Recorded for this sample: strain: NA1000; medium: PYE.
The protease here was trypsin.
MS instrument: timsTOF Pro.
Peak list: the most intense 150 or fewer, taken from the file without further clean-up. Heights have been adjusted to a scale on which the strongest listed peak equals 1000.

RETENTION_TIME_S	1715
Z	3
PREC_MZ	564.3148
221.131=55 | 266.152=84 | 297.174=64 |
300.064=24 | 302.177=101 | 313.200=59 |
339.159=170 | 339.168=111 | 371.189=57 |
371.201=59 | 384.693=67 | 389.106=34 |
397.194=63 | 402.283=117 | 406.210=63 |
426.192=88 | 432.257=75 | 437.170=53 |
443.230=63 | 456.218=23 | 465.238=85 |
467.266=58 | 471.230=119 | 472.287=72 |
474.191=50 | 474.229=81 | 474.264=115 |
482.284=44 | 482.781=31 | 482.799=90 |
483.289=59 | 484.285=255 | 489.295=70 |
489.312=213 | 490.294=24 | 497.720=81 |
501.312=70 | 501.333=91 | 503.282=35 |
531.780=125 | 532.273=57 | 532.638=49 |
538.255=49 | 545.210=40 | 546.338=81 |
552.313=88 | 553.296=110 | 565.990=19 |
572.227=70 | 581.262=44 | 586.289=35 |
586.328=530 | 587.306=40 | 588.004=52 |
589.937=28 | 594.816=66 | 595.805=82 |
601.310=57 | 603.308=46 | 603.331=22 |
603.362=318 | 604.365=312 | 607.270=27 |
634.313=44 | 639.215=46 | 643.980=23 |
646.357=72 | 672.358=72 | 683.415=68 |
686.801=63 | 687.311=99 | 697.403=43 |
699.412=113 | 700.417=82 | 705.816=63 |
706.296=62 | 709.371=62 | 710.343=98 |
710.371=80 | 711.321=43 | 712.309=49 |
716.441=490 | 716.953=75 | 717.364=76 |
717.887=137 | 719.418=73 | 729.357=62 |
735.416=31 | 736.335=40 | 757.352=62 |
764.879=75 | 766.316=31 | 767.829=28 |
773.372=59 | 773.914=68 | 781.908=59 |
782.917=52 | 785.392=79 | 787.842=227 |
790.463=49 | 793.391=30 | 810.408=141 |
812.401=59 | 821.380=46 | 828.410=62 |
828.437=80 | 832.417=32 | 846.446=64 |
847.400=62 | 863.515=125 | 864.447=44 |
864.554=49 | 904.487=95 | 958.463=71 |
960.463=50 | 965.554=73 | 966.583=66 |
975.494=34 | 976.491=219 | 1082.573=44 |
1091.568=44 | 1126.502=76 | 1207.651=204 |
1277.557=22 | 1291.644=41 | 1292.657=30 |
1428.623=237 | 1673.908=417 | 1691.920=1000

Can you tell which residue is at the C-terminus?
K = lysine.

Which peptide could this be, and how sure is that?
KQNLQDTFLNSVRK (0.99)

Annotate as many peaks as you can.
  302.177 y5^2
  371.201 b3
  402.283 y3
  432.257 y7^2
  467.266 b4-NH3
  472.287 y4-NH3
  474.264 y8-NH3^2
  484.285 b4
  489.312 y4
  531.780 y9-NH3^2
  586.328 y5-NH3
  595.805 y10-NH3^2
  603.362 y5
  699.412 y6-NH3
  700.417 y6-NH3 iso1
  709.371 b6-H2O
  710.343 b6-NH3
  716.441 y6
  717.887 y12^2
  781.908 y13^2
  810.408 b7-H2O
  828.410 b7
  863.515 y7
  958.463 b8-NH3
  975.494 b8
  1207.651 y10

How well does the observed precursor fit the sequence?
Calculated m/z: 564.3127; error: +3.8 ppm.